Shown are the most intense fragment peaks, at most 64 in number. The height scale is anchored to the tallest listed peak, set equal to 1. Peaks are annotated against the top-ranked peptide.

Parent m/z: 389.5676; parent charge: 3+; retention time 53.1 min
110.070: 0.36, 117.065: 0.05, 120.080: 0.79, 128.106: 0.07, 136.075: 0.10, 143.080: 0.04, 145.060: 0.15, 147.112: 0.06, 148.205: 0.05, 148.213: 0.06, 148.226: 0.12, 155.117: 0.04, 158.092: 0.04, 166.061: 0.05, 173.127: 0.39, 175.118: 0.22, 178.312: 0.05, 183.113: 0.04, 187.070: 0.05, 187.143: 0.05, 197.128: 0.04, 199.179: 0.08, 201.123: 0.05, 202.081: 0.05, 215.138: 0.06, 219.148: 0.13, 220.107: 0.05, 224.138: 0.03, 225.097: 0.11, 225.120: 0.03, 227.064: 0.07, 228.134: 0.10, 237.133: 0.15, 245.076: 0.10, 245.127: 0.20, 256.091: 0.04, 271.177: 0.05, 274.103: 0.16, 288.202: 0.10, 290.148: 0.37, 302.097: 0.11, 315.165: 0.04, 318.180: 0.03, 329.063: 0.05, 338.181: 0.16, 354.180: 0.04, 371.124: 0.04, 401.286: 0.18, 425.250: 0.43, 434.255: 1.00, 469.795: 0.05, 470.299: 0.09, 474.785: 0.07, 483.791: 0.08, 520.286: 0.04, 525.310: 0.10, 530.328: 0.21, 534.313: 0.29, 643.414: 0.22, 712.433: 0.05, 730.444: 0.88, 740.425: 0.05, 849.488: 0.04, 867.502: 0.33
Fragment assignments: {"y1": 175.118, "y2": 288.202, "y3": 401.286, "y4": 530.328, "y5": 643.414, "y6": 730.444, "y7": 867.502, "y7++": 434.255, "y8++": 483.791, "y9++": 534.313, "b2": 201.123, "y1-NH3": 158.092, "y2-NH3": 271.177, "y6-H2O": 712.433, "y7-H2O": 849.488, "y7-H2O++": 425.250, "y8-H2O++": 474.785, "y9-H2O++": 525.310, "b2-H2O": 183.113, "a2": 173.127, "internal HS": 225.097, "internal VH": 237.133, "internal TVH": 338.181, "immonium H": 110.070}
Best candidate: VTVHSLELLR [0.99]
Mods: none | Monoisotopic mass: 1165.6819 Da | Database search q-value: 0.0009 | Observed mass: 1165.681 Da

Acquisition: Species in the dataset: Yarrowia lipolytica and Rhodotorula toruloides. Experimental condition: strain: IFO0880; material: cells; method: label-free data-dependent acquisition, Orbitrap Fusion Lumos. Proteins were proteolysed with trypsin. Spectra were acquired by HCD fragmentation.